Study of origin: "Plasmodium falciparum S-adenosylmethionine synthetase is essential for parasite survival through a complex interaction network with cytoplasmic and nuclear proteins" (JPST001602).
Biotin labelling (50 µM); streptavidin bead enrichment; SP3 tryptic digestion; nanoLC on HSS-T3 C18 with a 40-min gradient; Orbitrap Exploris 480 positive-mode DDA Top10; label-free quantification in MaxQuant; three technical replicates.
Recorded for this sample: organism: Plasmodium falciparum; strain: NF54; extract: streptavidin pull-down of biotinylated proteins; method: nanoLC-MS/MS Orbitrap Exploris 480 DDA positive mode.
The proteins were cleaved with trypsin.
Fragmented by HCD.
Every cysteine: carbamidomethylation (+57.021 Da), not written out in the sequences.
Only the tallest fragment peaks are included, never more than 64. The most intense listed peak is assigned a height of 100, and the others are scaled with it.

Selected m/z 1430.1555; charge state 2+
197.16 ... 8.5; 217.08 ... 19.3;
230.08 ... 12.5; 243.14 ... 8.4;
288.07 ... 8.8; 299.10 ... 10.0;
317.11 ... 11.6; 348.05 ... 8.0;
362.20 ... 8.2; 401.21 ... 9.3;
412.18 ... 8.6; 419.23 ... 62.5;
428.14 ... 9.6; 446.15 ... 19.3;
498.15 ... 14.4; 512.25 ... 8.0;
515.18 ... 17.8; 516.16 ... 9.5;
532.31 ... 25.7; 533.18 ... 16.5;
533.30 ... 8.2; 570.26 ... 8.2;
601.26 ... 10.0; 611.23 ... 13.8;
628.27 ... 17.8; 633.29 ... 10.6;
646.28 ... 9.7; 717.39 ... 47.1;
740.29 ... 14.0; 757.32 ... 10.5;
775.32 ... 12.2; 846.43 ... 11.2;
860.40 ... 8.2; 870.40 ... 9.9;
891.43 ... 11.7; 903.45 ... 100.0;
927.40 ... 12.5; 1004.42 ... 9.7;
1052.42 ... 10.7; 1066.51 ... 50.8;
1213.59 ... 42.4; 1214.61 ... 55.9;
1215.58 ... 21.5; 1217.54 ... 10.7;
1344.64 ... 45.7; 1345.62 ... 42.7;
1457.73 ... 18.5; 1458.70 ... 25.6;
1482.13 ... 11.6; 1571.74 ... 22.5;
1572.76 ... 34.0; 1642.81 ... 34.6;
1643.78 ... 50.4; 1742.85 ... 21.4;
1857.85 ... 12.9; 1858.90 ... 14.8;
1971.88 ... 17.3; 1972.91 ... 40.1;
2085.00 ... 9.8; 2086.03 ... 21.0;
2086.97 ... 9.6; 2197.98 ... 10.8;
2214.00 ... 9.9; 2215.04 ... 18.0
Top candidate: SENDSIELDDVANLMFYGEGQIGTNK
Est. probability: 99%
Molecular formula: C121H187N31O47S
Calculated mass: 2858.2916 Da
Mass error: +1.7 ppm
Cleavage: one end was not made by the enzyme
Assigned peaks:
m/z 217.08: b2
m/z 230.08: internal-ND
m/z 299.10: internal-NDS-H2O
m/z 317.11: internal-NDS
m/z 362.20: y3
m/z 401.21: y4-H2O
m/z 419.23: y4
m/z 428.14: b4-H2O
m/z 446.15: b4
m/z 515.18: b5-H2O
m/z 516.16: b5-NH3
m/z 532.31: y5
m/z 533.18: b5
m/z 628.27: b6-H2O
m/z 717.39: y7
m/z 775.32: b7
m/z 846.43: y8
m/z 870.40: b8-H2O
m/z 903.45: y9
m/z 1066.51: y10
m/z 1213.59: y11
m/z 1344.64: y12
m/z 1457.73: y13
m/z 1571.74: y14
m/z 1642.81: y15
m/z 1971.88: y18
m/z 2085.00: y19
m/z 2214.00: y20